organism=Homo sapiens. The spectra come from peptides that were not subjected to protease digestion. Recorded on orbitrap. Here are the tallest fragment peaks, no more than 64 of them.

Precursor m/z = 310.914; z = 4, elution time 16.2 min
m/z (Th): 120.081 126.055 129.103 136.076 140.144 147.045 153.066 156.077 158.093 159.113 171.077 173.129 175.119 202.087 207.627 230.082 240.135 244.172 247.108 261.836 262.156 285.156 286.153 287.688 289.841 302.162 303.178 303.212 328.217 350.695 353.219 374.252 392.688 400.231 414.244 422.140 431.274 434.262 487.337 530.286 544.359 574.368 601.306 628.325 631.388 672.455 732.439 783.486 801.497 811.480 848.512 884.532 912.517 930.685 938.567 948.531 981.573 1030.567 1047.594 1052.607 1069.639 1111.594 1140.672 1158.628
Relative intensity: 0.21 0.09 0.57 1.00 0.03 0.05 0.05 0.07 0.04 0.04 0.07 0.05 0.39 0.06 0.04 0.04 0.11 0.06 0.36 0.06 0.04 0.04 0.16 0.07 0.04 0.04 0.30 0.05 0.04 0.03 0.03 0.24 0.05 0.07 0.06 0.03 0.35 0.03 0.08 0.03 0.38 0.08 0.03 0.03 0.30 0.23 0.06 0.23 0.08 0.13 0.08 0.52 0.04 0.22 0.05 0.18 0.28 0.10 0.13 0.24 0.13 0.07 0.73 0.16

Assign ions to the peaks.
136.076 → imm. Y
158.093 → y1-NH3
175.119 → y1
207.627 → y3-NH3++
286.153 → y2-NH3
303.178 → y2
328.217 → y5-NH3++
414.244 → y3-NH3
422.140 → b3-H2O
431.274 → y3
544.359 → y4
672.455 → y5
783.486 → y6-H2O
801.497 → y6
884.532 → y7-CH4SO
948.531 → y7
1047.594 → y8-CH4SO
1111.594 → y8

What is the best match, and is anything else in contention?
EYM[Oxidation]EKIKQR - almost certain, 99%

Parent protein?
Histone deacetylase 2 (HDAC2, Q92769), residues 358 to 366.

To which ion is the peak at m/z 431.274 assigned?
Ion y3 is the peak at m/z 431.274: the last 3 residues (KQR), charge 1+.